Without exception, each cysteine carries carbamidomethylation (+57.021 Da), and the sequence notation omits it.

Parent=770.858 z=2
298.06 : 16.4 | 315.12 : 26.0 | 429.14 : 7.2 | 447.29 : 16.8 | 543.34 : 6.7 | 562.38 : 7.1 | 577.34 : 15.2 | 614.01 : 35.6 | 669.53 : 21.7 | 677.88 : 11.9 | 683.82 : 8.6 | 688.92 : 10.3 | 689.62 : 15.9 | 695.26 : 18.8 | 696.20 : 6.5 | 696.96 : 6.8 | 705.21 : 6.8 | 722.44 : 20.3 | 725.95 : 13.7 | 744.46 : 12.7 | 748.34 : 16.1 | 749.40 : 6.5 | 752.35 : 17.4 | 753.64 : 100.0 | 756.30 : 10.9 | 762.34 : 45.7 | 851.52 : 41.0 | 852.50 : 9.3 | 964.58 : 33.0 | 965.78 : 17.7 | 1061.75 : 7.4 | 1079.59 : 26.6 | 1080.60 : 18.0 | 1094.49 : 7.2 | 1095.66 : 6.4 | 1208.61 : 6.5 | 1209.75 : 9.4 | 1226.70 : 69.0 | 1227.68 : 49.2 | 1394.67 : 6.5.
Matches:
1. WQFDIECDKTAK (99%)
Molecular formula: C68H101N17O22S; Monoisotopic mass: 1539.7028 Da; Backbone bonds with an ion: 9 of 11; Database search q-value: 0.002; Protein: Mitotic spindle assembly checkpoint protein MAD2A (Mad2l1, Q9Z1B5); Location: 100-111; Organism: Mus musculus; Neutral mass: 1539.701 Da
Peak assignments:
298.06 : 16.4 "b(2)-17" | 315.12 : 26.0 "b(2)" | 429.14 : 7.2 "unassigned" | 447.29 : 16.8 "y(4)" | 543.34 : 6.7 "unassigned" | 562.38 : 7.1 "y(5)" | 577.34 : 15.2 "b(4)" | 614.01 : 35.6 "y(10)^2" | 669.53 : 21.7 "unassigned" | 677.88 : 11.9 "y(11)^2" | 683.82 : 8.6 "unassigned" | 688.92 : 10.3 "unassigned" | 689.62 : 15.9 "unassigned" | 695.26 : 18.8 "unassigned" | 696.20 : 6.5 "unassigned" | 696.96 : 6.8 "unassigned" | 705.21 : 6.8 "unassigned" | 722.44 : 20.3 "y(6)" | 725.95 : 13.7 "unassigned" | 744.46 : 12.7 "unassigned" | 748.34 : 16.1 "unassigned" | 749.40 : 6.5 "unassigned" | 752.35 : 17.4 "unassigned" | 753.64 : 100.0 "unassigned" | 756.30 : 10.9 "unassigned" | 762.34 : 45.7 "precursor-18^2" | 851.52 : 41.0 "y(7)" | 852.50 : 9.3 "y(7)+i" | 964.58 : 33.0 "y(8)" | 965.78 : 17.7 "y(8)+i" | 1061.75 : 7.4 "y(9)-18" | 1079.59 : 26.6 "y(9)" | 1080.60 : 18.0 "y(9)+i" | 1094.49 : 7.2 "b(8)" | 1095.66 : 6.4 "b(8)+i" | 1208.61 : 6.5 "y(10)-18" | 1209.75 : 9.4 "unassigned" | 1226.70 : 69.0 "y(10)" | 1227.68 : 49.2 "y(10)+i" | 1394.67 : 6.5 "b(11)".

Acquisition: Taxonomy: Mus musculus. The study identifies proteins that bind PDZD8 in mouse Neuro2A cells. The FLAG-PDZD8 complex was immunopurified from cells stably expressing FLAG-PDZD8 or a control vector, separated by SDS-PAGE and analysed by shotgun proteomics; proteins found in the control were subtracted. Sample details: strain: Neuro2A; material: cells; extract: anti-FLAG immunoprecipitate, SDS-PAGE separated. The protease here was trypsin. These spectra were measured on LTQ Orbitrap. Fragment masses are of low resolution, good to about 0.5 m/z.